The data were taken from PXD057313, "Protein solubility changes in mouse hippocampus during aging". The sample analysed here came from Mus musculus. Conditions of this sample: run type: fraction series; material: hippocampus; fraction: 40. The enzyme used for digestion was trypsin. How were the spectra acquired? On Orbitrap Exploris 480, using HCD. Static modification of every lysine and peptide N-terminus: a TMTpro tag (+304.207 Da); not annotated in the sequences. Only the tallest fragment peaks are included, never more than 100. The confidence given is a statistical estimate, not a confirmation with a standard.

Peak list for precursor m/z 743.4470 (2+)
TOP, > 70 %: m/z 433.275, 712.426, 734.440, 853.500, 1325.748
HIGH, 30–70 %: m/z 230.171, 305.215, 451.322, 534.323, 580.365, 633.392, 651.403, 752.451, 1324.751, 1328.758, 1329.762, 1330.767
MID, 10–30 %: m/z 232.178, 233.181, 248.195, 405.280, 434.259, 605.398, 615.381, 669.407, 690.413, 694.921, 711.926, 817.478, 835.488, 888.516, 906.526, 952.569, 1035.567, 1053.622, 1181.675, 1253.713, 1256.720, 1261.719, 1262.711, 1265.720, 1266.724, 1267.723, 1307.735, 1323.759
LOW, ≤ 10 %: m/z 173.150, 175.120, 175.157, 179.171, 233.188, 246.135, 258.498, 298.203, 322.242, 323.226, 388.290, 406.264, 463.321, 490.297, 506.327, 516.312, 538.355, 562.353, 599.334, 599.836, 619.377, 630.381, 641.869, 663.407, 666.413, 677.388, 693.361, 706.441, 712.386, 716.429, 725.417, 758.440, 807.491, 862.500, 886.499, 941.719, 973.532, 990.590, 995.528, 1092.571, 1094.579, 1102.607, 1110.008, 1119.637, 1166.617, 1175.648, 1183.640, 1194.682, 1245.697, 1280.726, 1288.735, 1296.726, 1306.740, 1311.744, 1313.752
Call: QTVTTAEK
Chance of being right: 0.99
Also possible: none
Modifications: only the fixed ones
Matched intensity: 46%
Protein match: Leucine-rich repeat flightless-interacting protein 2 (Lrrfip2, A0A668KLE1)
Taxon: Mus musculus
Precursor neutral mass: 1484.879 Da
Order taken from the database: none
Interpreted peaks:
451.322 y1
580.365 y2
651.403 y3
752.451 y4
853.500 y5
952.569 y6
1053.622 y7
433.275 b1
534.323 b2
633.392 b3
734.440 b4
835.488 b5
906.526 b6
1035.567 b7
562.353 y2-H2O
516.312 b2-H2O
615.381 b3-H2O
716.429 b4-H2O
817.478 b5-H2O
888.516 b6-H2O
405.280 a1
506.327 a2
605.398 a3
706.441 a4
807.491 a5
305.215 intact tag